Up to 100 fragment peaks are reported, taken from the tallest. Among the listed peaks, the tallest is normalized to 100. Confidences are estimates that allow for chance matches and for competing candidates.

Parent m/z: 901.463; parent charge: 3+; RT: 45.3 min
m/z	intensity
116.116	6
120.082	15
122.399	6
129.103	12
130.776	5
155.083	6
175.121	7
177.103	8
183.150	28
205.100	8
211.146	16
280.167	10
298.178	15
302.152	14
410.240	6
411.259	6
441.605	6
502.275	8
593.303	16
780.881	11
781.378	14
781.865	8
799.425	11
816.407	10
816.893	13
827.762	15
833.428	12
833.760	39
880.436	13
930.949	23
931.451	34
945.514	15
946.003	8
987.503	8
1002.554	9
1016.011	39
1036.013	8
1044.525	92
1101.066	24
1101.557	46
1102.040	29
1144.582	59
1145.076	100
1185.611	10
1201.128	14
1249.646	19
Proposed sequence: GFPLSLGGLTQAPYDTLGDYFRGTR [0.99]
Modified residues: none; Elemental formula: C123H184N32O37; Explained intensity: 72%; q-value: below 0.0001; Protein: Uroporphyrinogen decarboxylase (DEACI_1425, A0A8S0WF84); Location: 202-226; Taxon: Acididesulfobacillus acetoxydans; Precursor neutral mass: 2701.367 Da
Fragment matches:
mz,ion
1145.076,y21++ M+1
1044.525,y19++
1144.582,y21++
1016.011,y18++
931.451,y16++ M+1
183.150,internal PL-CO
1101.066,y20++
930.949,y16++
1249.646,y23++
593.303,y10++
211.146,internal PL
298.178,internal PLS
120.082,Imm-F
1201.128,y22++
781.378,y13++ M+1
302.152,b3
880.436,y15++
799.425,y6
780.881,y13++
280.167,internal PLS-H2O
816.407,y14++
1185.611,y10
987.503,y17++
1036.013,y19-NH3++
177.103,a2
205.100,b2
502.275,b5
175.121,y1

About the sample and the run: Taxonomy: Acididesulfobacillus acetoxydans. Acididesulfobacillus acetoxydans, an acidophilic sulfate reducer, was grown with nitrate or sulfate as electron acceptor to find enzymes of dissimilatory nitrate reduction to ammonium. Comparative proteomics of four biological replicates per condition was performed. The peptides come from proteins digested with trypsin. Precursors were fragmented using HCD; instrument: Orbitrap Exploris 480.